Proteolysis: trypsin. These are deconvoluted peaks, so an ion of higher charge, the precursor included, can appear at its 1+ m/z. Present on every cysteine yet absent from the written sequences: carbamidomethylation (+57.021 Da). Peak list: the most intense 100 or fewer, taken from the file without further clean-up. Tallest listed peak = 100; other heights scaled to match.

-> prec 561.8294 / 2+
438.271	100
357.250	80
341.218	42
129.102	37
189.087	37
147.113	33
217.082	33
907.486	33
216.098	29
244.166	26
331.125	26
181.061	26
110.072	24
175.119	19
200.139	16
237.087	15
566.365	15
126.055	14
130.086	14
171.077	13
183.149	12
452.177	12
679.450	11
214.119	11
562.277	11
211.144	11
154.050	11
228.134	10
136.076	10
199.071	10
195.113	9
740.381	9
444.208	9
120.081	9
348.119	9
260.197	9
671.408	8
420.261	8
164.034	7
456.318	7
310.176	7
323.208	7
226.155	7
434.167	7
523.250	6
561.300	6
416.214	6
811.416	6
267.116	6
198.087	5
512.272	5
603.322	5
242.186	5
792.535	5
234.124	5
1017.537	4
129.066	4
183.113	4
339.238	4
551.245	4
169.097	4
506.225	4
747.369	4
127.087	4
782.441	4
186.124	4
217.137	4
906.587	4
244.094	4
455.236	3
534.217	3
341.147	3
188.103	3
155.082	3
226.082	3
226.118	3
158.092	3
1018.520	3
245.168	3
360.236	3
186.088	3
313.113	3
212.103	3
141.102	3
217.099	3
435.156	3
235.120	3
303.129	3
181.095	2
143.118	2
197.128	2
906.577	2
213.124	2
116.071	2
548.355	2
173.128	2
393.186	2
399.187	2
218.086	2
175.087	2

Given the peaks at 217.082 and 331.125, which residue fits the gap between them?
Gap of 114.043 observed, consistent with residue mass 114.043 for asparagine (N).

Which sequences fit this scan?
SENLLKPPPK (0.99)

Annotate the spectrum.
y1 147.113
y2 244.166
y3 341.218
y4 438.271
y5 566.365
y6 679.450
y7 792.535
y8 906.577
b2 217.082
b3 331.125
b4 444.208
b7 782.441
y1-H2O 129.102
y1-NH3 130.086
y2-H2O 226.155
y3-H2O 323.208
y4-H2O 420.261
b2-H2O 199.071
b3-H2O 313.113
a2 189.087
a3 303.129
a4 416.214
internal LKP 339.238
b2 isotope 218.086
y2 isotope 245.168